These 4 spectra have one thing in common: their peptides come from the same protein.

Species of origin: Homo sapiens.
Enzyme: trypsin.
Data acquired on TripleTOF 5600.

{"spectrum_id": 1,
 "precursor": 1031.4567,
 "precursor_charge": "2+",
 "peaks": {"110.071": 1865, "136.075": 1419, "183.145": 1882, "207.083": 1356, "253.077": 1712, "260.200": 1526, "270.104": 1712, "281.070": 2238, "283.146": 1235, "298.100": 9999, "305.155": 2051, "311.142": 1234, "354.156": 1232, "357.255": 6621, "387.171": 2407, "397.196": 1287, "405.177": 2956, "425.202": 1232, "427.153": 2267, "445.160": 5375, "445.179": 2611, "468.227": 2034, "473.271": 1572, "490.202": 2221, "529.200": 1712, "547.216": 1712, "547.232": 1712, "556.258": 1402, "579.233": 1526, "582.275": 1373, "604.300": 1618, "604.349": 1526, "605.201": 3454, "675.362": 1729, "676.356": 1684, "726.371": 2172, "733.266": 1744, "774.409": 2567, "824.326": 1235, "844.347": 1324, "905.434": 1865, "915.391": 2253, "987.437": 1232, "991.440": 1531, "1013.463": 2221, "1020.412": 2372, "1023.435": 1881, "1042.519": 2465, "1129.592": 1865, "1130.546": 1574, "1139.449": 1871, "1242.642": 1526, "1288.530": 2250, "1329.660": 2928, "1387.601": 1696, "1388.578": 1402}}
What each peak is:
- immonium H, 110.071
- y2, 260.200
- a2, 270.104
- b2, 298.100
- y3, 357.255
- b3-18, 427.153
- b3, 445.160
- b9^2+, 579.233
- y5, 604.300
- b4, 605.201
- y6, 675.362
- b5, 733.266
- y7, 774.409
- b14-18^2+, 844.347
- b8, 1020.412
- y9, 1042.519
- b9-18, 1139.449
- y11, 1242.642
- b10, 1288.530
- y12, 1329.660
- b11, 1387.601
Top candidate: C[Carbamidomethyl]HFC[Carbamidomethyl]QSISHMVASC[Carbamidomethyl]PLK 99%

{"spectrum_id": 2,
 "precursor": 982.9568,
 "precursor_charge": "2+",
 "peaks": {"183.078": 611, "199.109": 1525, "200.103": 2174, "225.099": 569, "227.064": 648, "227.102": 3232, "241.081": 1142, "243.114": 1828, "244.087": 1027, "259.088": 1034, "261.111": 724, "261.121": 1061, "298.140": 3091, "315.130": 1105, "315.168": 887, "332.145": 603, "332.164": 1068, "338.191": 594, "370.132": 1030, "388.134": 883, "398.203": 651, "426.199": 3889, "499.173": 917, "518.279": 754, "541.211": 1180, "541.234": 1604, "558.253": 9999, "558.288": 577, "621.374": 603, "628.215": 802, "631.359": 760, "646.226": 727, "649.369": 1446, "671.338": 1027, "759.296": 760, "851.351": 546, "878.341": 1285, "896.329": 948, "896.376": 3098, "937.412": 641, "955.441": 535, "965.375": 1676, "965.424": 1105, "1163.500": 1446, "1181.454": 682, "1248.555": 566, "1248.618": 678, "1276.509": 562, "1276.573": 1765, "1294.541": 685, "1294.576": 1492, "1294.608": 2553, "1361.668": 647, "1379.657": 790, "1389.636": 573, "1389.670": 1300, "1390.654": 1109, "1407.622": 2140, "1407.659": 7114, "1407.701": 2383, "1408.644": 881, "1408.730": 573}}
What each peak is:
- int. PT, 199.109
- int. AQ, 200.103
- int. HS, 225.099
- int. PE, 227.102
- b2-18, 241.081
- b2, 259.088
- y2, 261.121
- int. PEA, 298.140
- y3-17, 315.130
- b3, 388.134
- int. PEAQ, 426.199
- b4-18, 499.173
- y5-17, 541.234
- y5, 558.253
- b5-18, 628.215
- b5, 646.226
- y6, 671.338
- b6, 759.296
- b7-18, 878.341
- b7, 896.376
- b8-18, 965.375
- b10-18, 1163.500
- b11-18, 1276.573
- b11, 1294.576
- b12-18, 1389.670
- b12, 1407.659
Top candidate: EEEEEIHSPTLLPEAQN 99%

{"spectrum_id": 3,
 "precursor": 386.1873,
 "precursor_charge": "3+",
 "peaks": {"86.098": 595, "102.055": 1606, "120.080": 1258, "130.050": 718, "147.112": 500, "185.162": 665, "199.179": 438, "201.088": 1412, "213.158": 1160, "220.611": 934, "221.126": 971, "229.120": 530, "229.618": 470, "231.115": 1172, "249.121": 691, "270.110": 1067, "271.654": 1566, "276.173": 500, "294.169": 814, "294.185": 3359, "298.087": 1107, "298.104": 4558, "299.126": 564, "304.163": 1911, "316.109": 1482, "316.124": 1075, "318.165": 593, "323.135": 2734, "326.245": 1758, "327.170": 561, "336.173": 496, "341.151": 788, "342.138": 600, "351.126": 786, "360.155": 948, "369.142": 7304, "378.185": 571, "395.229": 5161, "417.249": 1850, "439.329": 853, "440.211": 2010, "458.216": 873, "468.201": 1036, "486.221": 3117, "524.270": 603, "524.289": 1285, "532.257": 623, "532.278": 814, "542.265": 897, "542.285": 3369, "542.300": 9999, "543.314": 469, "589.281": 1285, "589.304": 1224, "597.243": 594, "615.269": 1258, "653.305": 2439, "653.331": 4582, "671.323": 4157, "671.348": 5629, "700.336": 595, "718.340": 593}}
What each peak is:
- a1, 102.055
- immonium F, 120.080
- y1, 147.112
- int. EA, 201.088
- int. VE, 229.120
- y4^2+, 271.654
- y2-18, 276.173
- y2, 294.185
- b3-18, 298.104
- b3, 316.109
- y5-18^2+, 327.170
- y5^2+, 336.173
- b4-18, 369.142
- y3, 395.229
- b5-18, 468.201
- b5, 486.221
- y4-18, 524.289
- y4, 542.300
- b6-18, 597.243
- b6, 615.269
- y5-18, 653.331
- y5, 671.348
Top candidate: EGEAVEFTFK 99%

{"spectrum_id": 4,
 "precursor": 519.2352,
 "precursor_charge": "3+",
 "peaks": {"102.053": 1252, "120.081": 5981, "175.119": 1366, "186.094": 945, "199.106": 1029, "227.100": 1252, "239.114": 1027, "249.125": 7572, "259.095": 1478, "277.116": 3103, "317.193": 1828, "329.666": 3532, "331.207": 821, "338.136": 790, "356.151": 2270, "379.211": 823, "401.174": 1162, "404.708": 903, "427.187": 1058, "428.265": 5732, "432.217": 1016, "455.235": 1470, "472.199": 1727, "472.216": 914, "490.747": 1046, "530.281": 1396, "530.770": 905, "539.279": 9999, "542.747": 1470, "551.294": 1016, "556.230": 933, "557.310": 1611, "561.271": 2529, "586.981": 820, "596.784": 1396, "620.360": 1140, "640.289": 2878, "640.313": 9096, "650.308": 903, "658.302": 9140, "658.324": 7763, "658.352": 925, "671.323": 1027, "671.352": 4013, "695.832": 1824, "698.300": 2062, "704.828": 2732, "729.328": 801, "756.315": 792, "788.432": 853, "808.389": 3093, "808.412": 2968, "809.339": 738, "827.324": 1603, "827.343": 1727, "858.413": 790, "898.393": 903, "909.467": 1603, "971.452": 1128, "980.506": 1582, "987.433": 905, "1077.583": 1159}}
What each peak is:
- y1, 175.119
- y3, 317.193
- y6^2+, 329.666
- b4, 401.174
- int. EEAP, 427.187
- y4, 432.217
- b5, 472.199
- y10^2+, 542.747
- y5, 561.271
- y6-18, 640.313
- y6, 658.324
- b7, 698.300
- b8-18, 809.339
- b8, 827.343
- b9, 898.393
- y9, 987.433
Top candidate: AAEEAPEEAPEDAAR 99%

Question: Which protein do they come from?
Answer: Protein lin-28 homolog A (LIN28A, Q9H9Z2).

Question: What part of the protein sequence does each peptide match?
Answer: AAEEAPEEAPEDAAR (16-30), EGEAVEFTFK (89-98), CHFCQSISHMVASCPLK (161-177), EEEEEIHSPTLLPEAQN (193-209).

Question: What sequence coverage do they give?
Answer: Sequence coverage: 59/209 residues, 28%.